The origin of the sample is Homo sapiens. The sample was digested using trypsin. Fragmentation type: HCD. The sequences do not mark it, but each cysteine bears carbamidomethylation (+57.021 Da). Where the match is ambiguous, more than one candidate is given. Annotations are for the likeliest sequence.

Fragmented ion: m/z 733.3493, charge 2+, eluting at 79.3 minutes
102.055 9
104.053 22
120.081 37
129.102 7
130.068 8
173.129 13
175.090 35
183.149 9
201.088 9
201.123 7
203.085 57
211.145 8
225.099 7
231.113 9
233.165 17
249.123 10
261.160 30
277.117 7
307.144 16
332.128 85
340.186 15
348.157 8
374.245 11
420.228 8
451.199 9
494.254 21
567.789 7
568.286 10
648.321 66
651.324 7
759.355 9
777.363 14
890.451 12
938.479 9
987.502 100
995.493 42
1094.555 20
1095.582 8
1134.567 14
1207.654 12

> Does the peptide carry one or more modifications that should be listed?
Modifications to report: none.

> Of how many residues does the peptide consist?
12 amino acid residues.

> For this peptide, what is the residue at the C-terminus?
K, lysine.

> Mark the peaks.
102.06 = Imm-E, 104.05 = Imm-M, 120.08 = Imm-F, 129.10 = y1-H2O, 175.09 = a2, 183.15 = int. PL-CO, 201.09 = int. AE, 203.09 = b2, 211.15 = int. PL, 249.12 = int. EF-CO, 277.12 = int. EF, 307.14 = y2, 332.13 = b3, 340.19 = int. PLE, 348.16 = int. AEF, 420.23 = y3, 494.25 = y8++, 567.79 = y9++, 568.29 = y9++ isotope, 648.32 = y5, 759.36 = y6-H2O, 777.36 = y6, 890.45 = y7, 987.50 = y8, 1134.57 = y9

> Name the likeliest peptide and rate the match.
MAEFPLEPMLCK 99%

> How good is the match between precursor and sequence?
The computed m/z is 733.3480; the error is therefore +1.7 ppm.

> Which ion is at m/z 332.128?
The ion observed at m/z 332.128 is b3. It represents the first 3 residues (MAE), charge 1+.